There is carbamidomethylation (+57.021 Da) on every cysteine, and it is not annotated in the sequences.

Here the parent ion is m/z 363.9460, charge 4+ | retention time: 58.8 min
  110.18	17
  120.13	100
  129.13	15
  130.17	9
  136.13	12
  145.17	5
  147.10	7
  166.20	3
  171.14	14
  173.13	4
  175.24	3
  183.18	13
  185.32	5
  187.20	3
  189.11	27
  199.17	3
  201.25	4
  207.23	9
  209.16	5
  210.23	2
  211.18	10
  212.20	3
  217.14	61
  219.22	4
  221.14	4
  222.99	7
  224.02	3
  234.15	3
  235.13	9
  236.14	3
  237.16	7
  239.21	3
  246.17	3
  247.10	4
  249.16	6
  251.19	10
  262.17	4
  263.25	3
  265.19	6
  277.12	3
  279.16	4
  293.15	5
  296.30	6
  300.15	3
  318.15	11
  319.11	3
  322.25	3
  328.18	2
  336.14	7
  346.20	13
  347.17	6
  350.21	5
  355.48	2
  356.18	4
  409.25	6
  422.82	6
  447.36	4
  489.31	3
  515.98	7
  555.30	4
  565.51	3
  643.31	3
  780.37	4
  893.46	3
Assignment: LPLVHLHW[Dioxidation]YDK
P(correct): 85%
Modifications: dioxidation on W8
Calculated monoisotopic mass: 1451.7561 Da
Precursor error: -0.9 ppm
Bond coverage: 8 of 10
Precursor neutral mass: 1451.755 Da
Residues the ladder does not order: L1-P2, W8-Y9
Peak labels: 147.10 -> y1, 262.17 -> y2, 643.31 -> y4, 780.37 -> y5, 893.46 -> y6, 515.98 -> y7(2+), 565.51 -> y8(2+), 211.18 -> b2, 129.13 -> y1-H2O, 183.18 -> a2, 296.30 -> a3, 110.18 -> immonium H, 136.13 -> immonium Y

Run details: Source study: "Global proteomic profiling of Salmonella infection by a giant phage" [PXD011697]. Taxon: Salmonella phage SPN3US. Recorded for this sample: material: cells; medium: M9CA medium with glucose. Cleaved with trypsin. The measurements were made on Orbitrap Fusion Lumos. The fragment scans are low resolution (about ±0.5 m/z).